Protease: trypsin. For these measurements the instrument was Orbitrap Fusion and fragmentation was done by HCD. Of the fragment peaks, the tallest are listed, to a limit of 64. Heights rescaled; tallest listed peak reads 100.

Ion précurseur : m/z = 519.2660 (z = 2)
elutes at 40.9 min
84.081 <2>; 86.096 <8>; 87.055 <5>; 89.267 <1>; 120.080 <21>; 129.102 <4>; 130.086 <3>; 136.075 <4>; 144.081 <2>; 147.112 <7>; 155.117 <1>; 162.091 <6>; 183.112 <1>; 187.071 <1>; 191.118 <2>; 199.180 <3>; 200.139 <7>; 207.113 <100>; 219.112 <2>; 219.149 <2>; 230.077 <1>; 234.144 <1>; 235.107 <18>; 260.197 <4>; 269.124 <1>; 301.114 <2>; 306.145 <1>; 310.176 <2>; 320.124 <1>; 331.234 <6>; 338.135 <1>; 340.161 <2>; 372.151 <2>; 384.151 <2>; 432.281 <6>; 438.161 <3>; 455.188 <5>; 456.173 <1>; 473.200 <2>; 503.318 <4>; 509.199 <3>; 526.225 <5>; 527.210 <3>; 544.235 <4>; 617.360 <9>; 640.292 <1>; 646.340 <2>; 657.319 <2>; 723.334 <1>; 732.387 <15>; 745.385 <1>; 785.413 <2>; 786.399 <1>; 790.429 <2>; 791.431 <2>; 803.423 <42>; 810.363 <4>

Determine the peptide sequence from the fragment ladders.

The uncharged mass of the precursor at m/z 519.2660 (2+) is 1036.517 Da.

The y series goes from the C-terminus, and its starting value is water plus a proton (19.018):
y1 147.112: +128.094 = K
y2 260.197: +113.085 = L/I
y3 331.234: +71.037 = A
y4 432.281: +101.047 = T
y5 503.318: +71.037 = A
y6 617.360: +114.042 = N
y7 732.387: +115.027 = D
y8 803.423: +71.036 = A
What is left from the last y ion to MH+: 234.10 = perhaps A + Y, or F + S, or H + P (order unknown)

b ladder as read from the N-terminus, with a proton (1.007) as the base:
b2 235.107: +234.100 = perhaps A + Y, or F + S, or H + P (order unknown)
b3 306.145: +71.038 = A

So far the sequence reads [gap 234.100]ADNATALK, with masses in place of the unread parts. Leu and Ile weigh the same, so both are written L.

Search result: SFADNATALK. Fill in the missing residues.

- SF: calculated 234.100, observed 234.100
Peptide mass: 1036.519 Da (calculated).

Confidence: very strong
Explained peaks: 207.113 = a2 | 803.423 = y8 | 120.080 = imm. F | 235.107 = b2 | 732.387 = y7 | 617.360 = y6 | 86.096 = imm. L/I | 147.112 = y1 | 432.281 = y4 | 331.234 = y3 | 87.055 = imm. N | 260.197 = y2 | 129.102 = y1-H2O | 503.318 = y5 | 130.086 = y1-NH3 | 301.114 = int. ADN | 191.118 = int. FA-CO | 785.413 = y8-H2O | 84.081 = imm. K-NH3 | 372.151 = int. ADNA | 219.112 = int. FA | 306.145 = b3 | 230.077 = int. DN | 187.071 = int. AD | 786.399 = y8-NH3